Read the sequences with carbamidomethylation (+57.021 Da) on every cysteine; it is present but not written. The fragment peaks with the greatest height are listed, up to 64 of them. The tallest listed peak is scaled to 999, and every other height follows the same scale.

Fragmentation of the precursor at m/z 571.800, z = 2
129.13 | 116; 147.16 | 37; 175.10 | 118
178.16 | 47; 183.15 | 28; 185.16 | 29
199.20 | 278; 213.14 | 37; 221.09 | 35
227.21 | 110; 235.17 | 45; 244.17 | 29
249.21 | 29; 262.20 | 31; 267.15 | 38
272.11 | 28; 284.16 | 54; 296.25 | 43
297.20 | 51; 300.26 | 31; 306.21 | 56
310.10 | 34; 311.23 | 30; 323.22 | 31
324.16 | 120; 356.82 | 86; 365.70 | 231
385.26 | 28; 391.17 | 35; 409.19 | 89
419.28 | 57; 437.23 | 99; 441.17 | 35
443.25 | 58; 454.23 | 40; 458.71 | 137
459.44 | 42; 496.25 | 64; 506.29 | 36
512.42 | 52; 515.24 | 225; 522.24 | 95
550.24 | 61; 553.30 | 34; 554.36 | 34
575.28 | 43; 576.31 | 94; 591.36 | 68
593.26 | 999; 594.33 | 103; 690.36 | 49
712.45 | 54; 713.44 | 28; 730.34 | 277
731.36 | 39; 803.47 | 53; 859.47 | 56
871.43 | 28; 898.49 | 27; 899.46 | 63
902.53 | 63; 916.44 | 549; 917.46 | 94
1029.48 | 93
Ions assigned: 175.10 y1 +R, 409.19 y3 +SF, 496.25 y4 +S, 593.26 y5 +P, 297.20 y5++, 730.34 y6 +H, 365.70 y6++, 859.47 y7 +E, 916.44 y8 +G, 458.71 y8++, 1029.48 y9 +L, 515.24 y9++, 227.21 b2 +IL, 284.16 b3 +G, 550.24 b5 +EH, 324.16 b6++ +P, 391.17 y3-H2O, 575.28 y5-H2O, 576.31 y5-NH3, 356.82 y6-H2O++, 898.49 y8-H2O, 899.46 y8-NH3, 803.47 b8-H2O, 199.20 a2, 385.26 a4, 522.24 a5, 594.33 y5 isotope, 731.36 y6 isotope, 917.46 y8 isotope
Top hit: ILGEHPSSFR
Probability: 0.99
PTMs: none
Elemental formula: C51H79N15O15
Calculated monoisotopic mass: 1141.5880 Da
Protein match: Heterogeneous nuclear ribonucleoprotein L-like (HNRNPLL, Q8WVV9)
Location: 278-287
Organism: Homo sapiens
Precursor neutral mass: 1141.585 Da
Specificity: one end was not made by the enzyme

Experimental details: Origin (species): Homo sapiens. Experimental condition: run type: fraction series; strain: HCCLM3; material: cultured cells; health: hepatocellular carcinoma; medium: DMEM with 10% fetal bovine serum; extract: whole-cell lysate tryptic peptides, high-pH reversed-phase fractionated; fraction: 4. Proteins were proteolysed with trypsin. The fragmentation method was HCD, and the measurements were made on Q Exactive HF. Fragment tolerance: 0.5 m/z.